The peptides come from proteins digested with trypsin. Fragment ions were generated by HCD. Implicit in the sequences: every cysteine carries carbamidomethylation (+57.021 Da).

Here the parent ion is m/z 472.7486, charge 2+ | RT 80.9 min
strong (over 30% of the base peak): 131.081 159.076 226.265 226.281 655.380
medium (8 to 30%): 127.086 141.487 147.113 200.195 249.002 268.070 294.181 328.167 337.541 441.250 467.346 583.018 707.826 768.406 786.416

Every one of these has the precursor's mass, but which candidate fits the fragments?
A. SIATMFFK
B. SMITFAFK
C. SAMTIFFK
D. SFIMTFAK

C

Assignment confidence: secure
What each peak is:
147.113  y_1
294.181  y_2
441.250  y_3
655.380  y_5
786.416  y_6
159.076  b_2
768.406  y_6-H2O
131.081  a_2